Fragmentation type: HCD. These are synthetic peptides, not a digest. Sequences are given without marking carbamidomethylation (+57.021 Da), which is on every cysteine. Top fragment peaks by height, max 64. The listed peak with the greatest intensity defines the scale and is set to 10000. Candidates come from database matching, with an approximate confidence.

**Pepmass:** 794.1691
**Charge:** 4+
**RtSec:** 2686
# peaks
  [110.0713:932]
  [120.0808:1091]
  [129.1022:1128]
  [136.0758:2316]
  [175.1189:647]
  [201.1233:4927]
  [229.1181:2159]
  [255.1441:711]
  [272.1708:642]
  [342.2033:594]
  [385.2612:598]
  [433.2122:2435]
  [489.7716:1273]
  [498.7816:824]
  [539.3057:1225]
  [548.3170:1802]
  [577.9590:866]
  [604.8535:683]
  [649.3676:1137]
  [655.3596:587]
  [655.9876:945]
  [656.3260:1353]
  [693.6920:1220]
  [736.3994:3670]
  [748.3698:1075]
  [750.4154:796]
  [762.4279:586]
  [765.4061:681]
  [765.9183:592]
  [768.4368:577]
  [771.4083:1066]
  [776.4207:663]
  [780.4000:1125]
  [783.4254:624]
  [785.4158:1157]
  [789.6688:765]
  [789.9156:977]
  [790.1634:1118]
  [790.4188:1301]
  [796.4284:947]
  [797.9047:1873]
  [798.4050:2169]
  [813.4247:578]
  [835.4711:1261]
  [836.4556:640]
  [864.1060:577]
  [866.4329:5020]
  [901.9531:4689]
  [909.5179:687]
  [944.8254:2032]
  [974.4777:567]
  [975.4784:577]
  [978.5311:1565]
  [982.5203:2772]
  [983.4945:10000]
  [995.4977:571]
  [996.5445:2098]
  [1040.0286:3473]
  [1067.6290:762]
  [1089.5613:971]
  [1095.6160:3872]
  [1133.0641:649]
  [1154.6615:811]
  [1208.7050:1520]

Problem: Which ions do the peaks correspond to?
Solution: 175.1189 y(1) +R | 272.1708 y(2) +P | 385.2612 y(3) +L | 548.3170 y(4) +Y | 649.3676 y(5) +T | 736.3994 y(6) +S | 835.4711 y(7) +V | 995.4977 y(8) +C | 748.3698 y(12)^2 | 797.9047 y(13)^2 +V | 866.4329 y(14)^2 +H | 577.9590 y(14)^3 | 901.9531 y(15)^2 +A | 983.4945 y(16)^2 +Y | 655.9876 y(16)^3 | 1040.0286 y(17)^2 +I | 693.6920 y(17)^3 | 1089.5613 y(18)^2 +V | 1133.0641 y(19)^2 +S | 944.8254 y(24)^3 | 982.5203 y(25)^3 +I | 229.1181 b(2) +DL | 342.2033 b(3) +I | 796.4284 b(7) | 909.5179 b(8) +L | 996.5445 b(9) +S | 498.7816 b(9)^2 | 1095.6160 b(10) +V | 1208.7050 b(11) +I | 604.8535 b(11)^2 | 780.4000 b(20)^3 | 813.4247 b(21)^3 +V | 255.1441 y(2)-NH3 | 974.4777 y(16)-H2O^2 | 978.5311 b(9)-H2O | 489.7716 b(9)-H2O^2 | 539.3057 b(10)-H2O^2 | 201.1233 a(2) | 768.4368 a(7) | 1067.6290 a(10) | 789.6688 prec-H2O^4 | 789.9156 prec-NH3^4 | 110.0713 immonium H | 136.0758 immonium Y | 656.3260 y(16)^3 iso1 | 790.1634 prec-NH3^4 iso1 | 790.4188 prec-NH3^4 iso2 | 798.4050 y(13)^2 iso1

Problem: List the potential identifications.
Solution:
  DLISRPNLSVIYAHVRDQTCVSTYLPR - 0.99

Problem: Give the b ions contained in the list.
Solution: b2, b3, b7, b8, b9, b10, b11, b20 and b21.

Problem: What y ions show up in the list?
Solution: y1, y2, y3, y4, y5, y6, y7, y8, y12, y13, y14, y15, y16, y17, y18, y19, y24 and y25.

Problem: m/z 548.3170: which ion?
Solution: At m/z 548.3170: y(4), corresponding to the last 4 residues (YLPR), charge 1+.

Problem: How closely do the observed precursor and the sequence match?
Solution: We calculate m/z 794.1686, so the error is +0.7 ppm.